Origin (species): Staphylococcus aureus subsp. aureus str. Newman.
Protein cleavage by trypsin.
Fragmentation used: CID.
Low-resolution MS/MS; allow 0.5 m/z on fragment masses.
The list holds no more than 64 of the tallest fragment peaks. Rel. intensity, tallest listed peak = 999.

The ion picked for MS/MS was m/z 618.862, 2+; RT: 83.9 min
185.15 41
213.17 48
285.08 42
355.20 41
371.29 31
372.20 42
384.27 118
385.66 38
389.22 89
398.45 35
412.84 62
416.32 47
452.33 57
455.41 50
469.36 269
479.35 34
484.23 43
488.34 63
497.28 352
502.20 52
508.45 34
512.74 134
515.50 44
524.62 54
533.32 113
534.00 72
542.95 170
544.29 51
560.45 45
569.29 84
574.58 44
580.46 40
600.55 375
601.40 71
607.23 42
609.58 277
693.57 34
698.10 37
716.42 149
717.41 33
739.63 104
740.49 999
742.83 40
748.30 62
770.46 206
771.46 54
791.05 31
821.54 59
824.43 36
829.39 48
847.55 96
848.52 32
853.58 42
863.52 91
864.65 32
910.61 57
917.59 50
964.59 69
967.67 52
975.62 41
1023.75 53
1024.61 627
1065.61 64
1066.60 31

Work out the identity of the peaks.
416.32: y4 | 544.29: y6 | 740.49: y8 | 853.58: y9 | 910.61: y10 | 967.67: y11 | 1024.61: y12 | 512.74: y12^2 | 569.29: y13^2 | 213.17: b2 | 384.27: b5 | 497.28: b6 | 693.57: b8 | 821.54: b10 | 479.35: b6-H2O | 185.15: a2 | 469.36: a6

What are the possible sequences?
VIGGGLPVGAFGGK[Label:13C(6)15N(2)] - 99%

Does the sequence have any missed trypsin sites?
Missed cleavages: none.

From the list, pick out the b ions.
b2, b5, b6, b8 and b10.

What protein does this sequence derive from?
Glutamate-1-semialdehyde 2,1-aminomutase 1 (hemL1, A6QHK1), residues 268 to 281.